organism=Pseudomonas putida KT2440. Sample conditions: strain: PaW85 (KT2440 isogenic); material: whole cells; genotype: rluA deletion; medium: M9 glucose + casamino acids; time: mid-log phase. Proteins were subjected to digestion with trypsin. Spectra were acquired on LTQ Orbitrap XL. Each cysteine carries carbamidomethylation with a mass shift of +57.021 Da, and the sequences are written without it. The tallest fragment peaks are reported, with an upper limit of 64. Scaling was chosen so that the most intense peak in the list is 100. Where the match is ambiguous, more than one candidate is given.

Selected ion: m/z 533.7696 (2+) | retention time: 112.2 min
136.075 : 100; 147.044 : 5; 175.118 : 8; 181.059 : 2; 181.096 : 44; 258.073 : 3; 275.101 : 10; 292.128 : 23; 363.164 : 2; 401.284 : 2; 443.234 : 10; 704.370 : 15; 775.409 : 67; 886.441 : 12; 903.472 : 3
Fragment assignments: [(175.12, "y1 +R"), (401.28, "y3 +IL"), (704.37, "y6 +GDM"), (775.41, "y7 +A"), (903.47, "y8 +Q"), (292.13, "b2 +YQ"), (363.16, "b3 +A"), (886.44, "y8-NH3"), (443.23, "y8-H2O^2"), (275.10, "b2-NH3"), (136.08, "imm. Y")]
Putative peptide: YQAGDMILR 99%
Modifications: none
Formula: C46H75N13O14S
Backbone bonds with an ion: 5 of 8
Precursor neutral mass: 1065.525 Da
Termini: one end was not made by the enzyme